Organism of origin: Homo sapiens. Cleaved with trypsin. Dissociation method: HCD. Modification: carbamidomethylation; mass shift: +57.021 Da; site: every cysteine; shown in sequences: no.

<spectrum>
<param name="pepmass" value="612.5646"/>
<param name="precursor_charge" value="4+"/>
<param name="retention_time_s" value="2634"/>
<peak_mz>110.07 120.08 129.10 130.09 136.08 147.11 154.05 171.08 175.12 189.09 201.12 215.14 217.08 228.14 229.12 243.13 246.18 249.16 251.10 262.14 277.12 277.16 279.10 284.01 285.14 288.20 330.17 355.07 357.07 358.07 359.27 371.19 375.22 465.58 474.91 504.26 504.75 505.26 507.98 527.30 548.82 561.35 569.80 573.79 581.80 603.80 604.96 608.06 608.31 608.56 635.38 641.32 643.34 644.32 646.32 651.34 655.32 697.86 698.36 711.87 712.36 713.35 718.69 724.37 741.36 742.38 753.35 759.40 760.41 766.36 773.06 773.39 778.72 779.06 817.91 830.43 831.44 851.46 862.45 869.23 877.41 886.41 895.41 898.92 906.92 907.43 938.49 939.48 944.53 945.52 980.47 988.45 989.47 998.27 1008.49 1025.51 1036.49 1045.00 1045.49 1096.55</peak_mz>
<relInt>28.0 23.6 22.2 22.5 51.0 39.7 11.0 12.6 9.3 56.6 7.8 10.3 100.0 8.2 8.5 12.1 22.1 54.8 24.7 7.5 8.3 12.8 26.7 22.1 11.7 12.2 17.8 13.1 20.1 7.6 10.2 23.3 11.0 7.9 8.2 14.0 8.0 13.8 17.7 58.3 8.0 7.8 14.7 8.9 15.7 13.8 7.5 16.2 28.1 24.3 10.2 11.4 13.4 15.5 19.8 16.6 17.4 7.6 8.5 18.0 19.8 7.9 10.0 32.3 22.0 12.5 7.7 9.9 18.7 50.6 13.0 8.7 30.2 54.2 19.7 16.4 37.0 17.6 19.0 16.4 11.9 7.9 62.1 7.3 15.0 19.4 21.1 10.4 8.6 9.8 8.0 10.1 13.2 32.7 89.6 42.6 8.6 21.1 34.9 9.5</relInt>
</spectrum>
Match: LYLRKEGYDFHSSSEFEIVK [very high, 99%]
Monoisotopic mass: 2446.2169 Da
Intensity explained: 46%
Backbone bonds with an ion: 12 of 19
Protein match: Alpha-centractin (ACTR1A, P61163)
Residues: 196-215
Protein's organism: Homo sapiens
Identified fragments: 110.07 (immonium H) | 120.08 (immonium F) | 129.10 (y1-H2O+) | 130.09 (y1-NH3+) | 136.08 (immonium Y) | 147.11 (y1+) | 246.18 (y2+) | 249.16 (a2+) | 277.16 (b2+) | 359.27 (y3+) | 474.91 (b11+++) | 504.26 (y9-H2O++) | 504.75 (y9-NH3++) | 569.80 (b9++) | 581.80 (y10++) | 604.96 (b15+++) | 608.06 (parent-H2O++++) | 608.31 (parent-NH3++++) | 608.56 (parent-NH3++++ isotope) | 635.38 (y5+) | 643.34 (b10++) | 646.32 (y11-H2O++) | 655.32 (y11++) | 711.87 (b11++) | 712.36 (b11++ isotope) | 724.37 (y18+++) | 778.72 (y19+++) | 779.06 (y19+++ isotope) | 851.46 (y7+) | 906.92 (b15++) | 907.43 (b15++ isotope) | 938.49 (y8+) | 980.47 (b16++) | 1008.49 (y9-NH3+) | 1025.51 (y9+) | 1036.49 (b17-NH3++) | 1045.00 (b17++) | 1045.49 (b17++ isotope)